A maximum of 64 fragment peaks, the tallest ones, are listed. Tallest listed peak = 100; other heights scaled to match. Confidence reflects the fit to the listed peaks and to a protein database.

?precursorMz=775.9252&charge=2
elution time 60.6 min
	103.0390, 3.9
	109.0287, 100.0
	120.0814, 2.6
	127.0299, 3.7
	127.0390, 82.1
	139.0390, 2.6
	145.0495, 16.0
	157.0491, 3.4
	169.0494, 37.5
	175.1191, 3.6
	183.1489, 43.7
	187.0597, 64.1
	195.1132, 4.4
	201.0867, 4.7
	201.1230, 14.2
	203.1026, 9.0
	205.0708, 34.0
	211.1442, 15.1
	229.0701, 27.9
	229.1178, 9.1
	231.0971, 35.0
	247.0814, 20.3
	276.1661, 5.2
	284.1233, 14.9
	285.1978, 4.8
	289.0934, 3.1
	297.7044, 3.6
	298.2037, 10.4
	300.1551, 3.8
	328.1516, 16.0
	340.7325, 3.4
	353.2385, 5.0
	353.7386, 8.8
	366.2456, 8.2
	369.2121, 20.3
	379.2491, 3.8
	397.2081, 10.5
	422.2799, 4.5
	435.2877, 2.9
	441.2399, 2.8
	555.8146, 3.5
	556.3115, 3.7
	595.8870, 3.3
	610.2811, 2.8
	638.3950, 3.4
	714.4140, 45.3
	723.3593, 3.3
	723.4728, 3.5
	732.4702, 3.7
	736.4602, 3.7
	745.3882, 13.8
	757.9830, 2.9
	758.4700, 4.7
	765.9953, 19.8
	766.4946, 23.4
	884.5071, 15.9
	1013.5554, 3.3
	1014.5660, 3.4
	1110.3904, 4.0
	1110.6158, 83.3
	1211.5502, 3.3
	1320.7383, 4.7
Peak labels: 175.1191 y1; 203.1026 a2; 231.0971 b2; 276.1661 y2; 284.1233 internal PEG; 300.1551 a3; 328.1516 b3; 397.2081 internal IPEG; 441.2399 b4; 555.8146 y10 2+; 556.3115 y10 2+ isotope; 714.4140 y6; 884.5071 y8; 1013.5554 y9; 1014.5660 y9 isotope; 1110.6158 y10; 1320.7383 y12
Best candidate: TEPIPEGIPVLETR
Match probability: 0.99
Molecular formula: C69H115N17O23
Share of listed intensity explained: 28%
Bond coverage: 8 of 13
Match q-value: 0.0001
Neutral mass: 1549.836 Da

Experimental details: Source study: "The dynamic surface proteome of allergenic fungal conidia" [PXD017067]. Peptides were generated by digestion with trypsin. The instrument was Q Exactive.